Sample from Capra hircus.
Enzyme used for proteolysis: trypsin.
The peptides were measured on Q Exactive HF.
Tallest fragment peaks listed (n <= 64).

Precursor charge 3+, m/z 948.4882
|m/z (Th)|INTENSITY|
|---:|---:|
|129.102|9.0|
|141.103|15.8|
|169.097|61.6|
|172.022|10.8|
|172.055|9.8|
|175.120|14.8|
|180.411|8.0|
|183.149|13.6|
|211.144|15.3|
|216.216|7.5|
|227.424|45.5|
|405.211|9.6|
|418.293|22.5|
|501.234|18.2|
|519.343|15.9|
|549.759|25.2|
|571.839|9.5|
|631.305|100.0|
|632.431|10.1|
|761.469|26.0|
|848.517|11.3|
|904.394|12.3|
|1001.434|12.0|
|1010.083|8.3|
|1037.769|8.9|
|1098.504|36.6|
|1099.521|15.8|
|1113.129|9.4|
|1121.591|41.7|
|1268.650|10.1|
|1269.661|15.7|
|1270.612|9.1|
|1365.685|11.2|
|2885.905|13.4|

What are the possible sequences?
(itraq8)-LTLESGTDFPLPAVPPGTDPETER, 0.99

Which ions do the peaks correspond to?
175.12 -> y1 | 405.21 -> y3 | 631.31 -> y5 | 904.39 -> y8 | 1001.43 -> y9 | 501.23 -> y9++ | 1098.50 -> y10 | 549.76 -> y10++ | 1365.69 -> y13 | 418.29 -> b1 | 519.34 -> b2 | 632.43 -> b3 | 761.47 -> b4 | 848.52 -> b5 | 1121.59 -> b8 | 1268.65 -> b9 | 141.10 -> internal-PA-CO | 169.10 -> internal-PA | 183.15 -> internal-PL-CO | 211.14 -> internal-PL | 1269.66 -> b9 isotope

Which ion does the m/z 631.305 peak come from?
That peak, m/z 631.305, is y5: the last 5 residues (PETER), charge 1+.

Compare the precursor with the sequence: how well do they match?
Calculation gives m/z 948.4921, hence an error of -4.1 ppm.

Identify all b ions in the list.
b1, b2, b3, b4, b5, b8 and b9.